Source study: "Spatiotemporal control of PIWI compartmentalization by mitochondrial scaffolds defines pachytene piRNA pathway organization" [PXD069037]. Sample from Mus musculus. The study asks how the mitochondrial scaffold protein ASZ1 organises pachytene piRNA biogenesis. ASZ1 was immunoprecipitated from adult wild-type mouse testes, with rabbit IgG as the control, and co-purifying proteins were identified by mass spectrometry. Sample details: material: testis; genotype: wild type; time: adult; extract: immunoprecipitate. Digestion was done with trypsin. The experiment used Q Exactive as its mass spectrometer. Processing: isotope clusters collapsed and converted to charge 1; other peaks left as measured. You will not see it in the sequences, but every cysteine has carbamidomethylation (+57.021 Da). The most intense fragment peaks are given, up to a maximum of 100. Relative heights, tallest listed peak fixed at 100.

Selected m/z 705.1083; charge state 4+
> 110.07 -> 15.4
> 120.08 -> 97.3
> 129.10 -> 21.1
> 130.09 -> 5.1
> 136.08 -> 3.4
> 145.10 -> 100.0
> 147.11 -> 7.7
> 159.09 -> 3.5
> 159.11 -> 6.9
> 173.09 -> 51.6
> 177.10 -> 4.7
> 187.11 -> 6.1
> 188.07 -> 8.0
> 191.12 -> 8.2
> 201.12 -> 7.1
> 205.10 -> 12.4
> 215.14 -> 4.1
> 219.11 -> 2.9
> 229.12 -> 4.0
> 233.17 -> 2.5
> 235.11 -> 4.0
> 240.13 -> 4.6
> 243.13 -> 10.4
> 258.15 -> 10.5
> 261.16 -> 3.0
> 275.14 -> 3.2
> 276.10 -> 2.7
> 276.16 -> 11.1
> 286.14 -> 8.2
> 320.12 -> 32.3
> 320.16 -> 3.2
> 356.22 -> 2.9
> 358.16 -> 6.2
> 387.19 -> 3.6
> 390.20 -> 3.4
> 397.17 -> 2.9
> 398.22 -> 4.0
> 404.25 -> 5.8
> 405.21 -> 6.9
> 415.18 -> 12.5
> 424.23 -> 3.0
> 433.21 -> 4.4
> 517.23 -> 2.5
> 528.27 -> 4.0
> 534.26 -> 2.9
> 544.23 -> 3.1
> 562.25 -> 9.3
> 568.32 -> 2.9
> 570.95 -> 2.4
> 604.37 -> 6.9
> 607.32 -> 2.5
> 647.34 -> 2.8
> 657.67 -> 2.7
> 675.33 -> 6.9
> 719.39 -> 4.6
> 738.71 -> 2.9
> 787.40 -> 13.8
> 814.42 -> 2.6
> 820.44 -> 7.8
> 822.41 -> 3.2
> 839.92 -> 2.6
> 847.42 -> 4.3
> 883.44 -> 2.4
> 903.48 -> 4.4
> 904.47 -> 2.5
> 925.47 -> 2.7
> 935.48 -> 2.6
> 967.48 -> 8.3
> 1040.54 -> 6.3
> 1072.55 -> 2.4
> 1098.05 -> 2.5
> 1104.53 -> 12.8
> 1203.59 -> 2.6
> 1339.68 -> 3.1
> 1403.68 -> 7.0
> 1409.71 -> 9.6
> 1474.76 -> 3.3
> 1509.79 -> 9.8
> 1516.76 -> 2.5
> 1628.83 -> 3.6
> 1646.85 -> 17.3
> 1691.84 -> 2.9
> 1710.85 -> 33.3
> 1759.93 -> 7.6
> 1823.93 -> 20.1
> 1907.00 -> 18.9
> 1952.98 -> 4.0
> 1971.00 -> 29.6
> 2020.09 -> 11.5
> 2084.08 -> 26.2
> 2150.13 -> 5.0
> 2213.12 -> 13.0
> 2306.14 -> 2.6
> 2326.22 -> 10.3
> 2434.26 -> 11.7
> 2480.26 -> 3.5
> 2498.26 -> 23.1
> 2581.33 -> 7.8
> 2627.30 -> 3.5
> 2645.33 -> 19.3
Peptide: TAFGDLEIFLHGLGLEHM[Oxidation]TDSLKEK
Match confidence: very high
Modifications: oxidation on M18 | Molecular formula: C126H197N31O40S | Calculated monoisotopic mass: 2816.4055 Da | Share of listed intensity explained: 85% | Backbone bonds with an ion: 20 of 24 | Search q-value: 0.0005 | From protein: Ankyrin repeat, SAM and basic leucine zipper domain-containing protein 1 (Asz1, Q8VD46) | Protein's organism: Mus musculus | Observed mass: 2816.404 Da | Specificity: one end was not made by the enzyme
Ions assigned: 145.10: a2; 120.08: immonium F; 173.09: b2; 1710.85: y15; 320.12: internal FGD; 1971.00: y17; 2084.08: y18; 2498.26: y22; 129.10: y1-18; 1823.93: y16; 2645.33: y23; 1907.00: y17-64; 1646.85: y15-64; 110.07: immonium H; 787.40: y14^2+; 2213.12: y19; 1104.53: y9; 415.18: internal GDLE; 205.10: internal FG; 2434.26: y22-64; 2020.09: y18-64; 276.16: y2; 258.15: y2-18; 243.13: internal LE; 2326.22: y20; 1509.79: y14-64; 967.48: y8; 286.14: internal GDL; 191.12: internal AF-28; 820.44: y7; 2581.33: y23-64; 147.11: y1; 1759.93: y16-64; 201.12: internal SL; 1403.68: y12; 604.37: y5; 1040.54: y9-64; 358.16: internal DLE; 404.25: y3; 130.09: y1-17; 177.10: internal FG-28; 719.39: y6; 433.21: internal FGDL; 903.48: y8-64; 847.42: b8; 215.14: internal LE-28; 1952.98: y17-18; 229.12: internal DL; 398.22: internal FLH; 2480.26: y22-18; 2627.30: y23-18; 390.20: internal EIF; 320.16: b3; 1339.68: y12-64; 261.16: internal IF; 219.11: internal AF; 356.22: internal LEI; 657.67: y17^3+; 814.42: y21^3+; 233.17: internal IF-28; 1516.76: y13; 570.95: y15^3+